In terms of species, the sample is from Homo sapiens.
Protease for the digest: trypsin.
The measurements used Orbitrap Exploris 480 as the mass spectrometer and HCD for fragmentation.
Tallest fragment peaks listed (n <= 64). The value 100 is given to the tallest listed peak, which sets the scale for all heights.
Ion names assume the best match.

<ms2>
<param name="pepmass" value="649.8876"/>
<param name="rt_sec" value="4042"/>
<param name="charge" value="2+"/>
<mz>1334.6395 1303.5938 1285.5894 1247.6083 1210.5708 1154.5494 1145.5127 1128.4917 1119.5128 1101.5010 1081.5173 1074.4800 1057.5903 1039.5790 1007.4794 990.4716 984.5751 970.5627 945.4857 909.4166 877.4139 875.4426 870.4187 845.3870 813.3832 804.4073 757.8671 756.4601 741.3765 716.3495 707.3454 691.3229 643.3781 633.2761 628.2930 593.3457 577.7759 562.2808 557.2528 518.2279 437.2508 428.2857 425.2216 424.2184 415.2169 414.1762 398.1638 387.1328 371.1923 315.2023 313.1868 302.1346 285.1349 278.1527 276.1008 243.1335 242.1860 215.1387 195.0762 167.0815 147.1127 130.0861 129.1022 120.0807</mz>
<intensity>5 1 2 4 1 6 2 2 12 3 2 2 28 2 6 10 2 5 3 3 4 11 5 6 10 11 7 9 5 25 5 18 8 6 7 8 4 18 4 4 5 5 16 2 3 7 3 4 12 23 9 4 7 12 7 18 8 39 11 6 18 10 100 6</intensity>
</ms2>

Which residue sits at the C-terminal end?
Residue: lysine (K).

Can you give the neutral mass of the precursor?
Result 1297.761 Da; calc: (m/z − 1.00728) × 2.

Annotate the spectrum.
y1-H2O 129.1022; y10 1057.5903; y3 315.2023; y1 147.1127; y1-NH3 130.0861; y6-H2O²⁺ 313.1868; y7 756.4601; y11²⁺ 593.3457; b2 242.1860; y6 643.3781; y9 970.5627; y4 428.2857; int. SDV 302.1346; int. SDVL 415.2169; b9 984.5751; y10-H2O 1039.5790

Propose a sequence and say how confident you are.
LKSDVLSQLPAK (high, 99%)

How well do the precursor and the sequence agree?
The m/z should be 649.8876 in theory, so the error is +0.1 ppm.

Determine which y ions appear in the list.
y1, y3, y4, y6, y7, y9, y10 and y11.